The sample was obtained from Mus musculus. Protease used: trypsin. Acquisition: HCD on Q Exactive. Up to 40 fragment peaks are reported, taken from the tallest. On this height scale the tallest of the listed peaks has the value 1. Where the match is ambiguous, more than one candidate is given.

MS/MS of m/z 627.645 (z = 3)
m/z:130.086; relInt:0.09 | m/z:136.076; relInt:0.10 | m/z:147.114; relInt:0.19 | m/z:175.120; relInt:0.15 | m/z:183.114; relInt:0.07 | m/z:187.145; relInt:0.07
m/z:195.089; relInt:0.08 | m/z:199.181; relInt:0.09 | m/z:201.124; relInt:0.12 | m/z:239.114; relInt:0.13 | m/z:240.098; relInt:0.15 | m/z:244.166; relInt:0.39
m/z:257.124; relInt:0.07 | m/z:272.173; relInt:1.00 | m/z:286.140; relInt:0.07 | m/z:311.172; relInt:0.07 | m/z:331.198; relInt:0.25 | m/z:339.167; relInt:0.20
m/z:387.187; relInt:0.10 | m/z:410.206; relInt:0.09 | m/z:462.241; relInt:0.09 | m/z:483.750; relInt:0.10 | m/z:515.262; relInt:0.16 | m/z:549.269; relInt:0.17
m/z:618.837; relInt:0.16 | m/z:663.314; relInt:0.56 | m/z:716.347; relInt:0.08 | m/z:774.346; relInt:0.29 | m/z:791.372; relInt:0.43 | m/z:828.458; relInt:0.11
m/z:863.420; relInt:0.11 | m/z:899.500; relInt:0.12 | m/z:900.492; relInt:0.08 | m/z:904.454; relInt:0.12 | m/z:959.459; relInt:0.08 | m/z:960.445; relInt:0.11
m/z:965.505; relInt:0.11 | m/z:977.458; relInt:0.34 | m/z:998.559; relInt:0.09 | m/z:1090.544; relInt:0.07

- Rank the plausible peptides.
  LKEEESFNIQNSMSPK (0.99)

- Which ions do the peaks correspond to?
  y1-NH3+ = 130.086 | y1+ = 147.114 | y2+ = 244.166 | y3+ = 331.198 | y7-H2O++ = 387.187 | y4+ = 462.241 | y5+ = 549.269 | y6+ = 663.314 | b6+ = 716.347 | y7-NH3+ = 774.346 | y7+ = 791.372 | b7+ = 863.420 | y8+ = 904.454 | b8+ = 977.458 | b9+ = 1090.544

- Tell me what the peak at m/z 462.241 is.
  The identity of the m/z 462.241 peak is y4+: the last 4 residues (MSPK), charge 1+.

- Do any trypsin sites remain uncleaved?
  Count: 1. Location: after K2.

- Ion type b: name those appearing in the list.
  b6, b7, b8 and b9.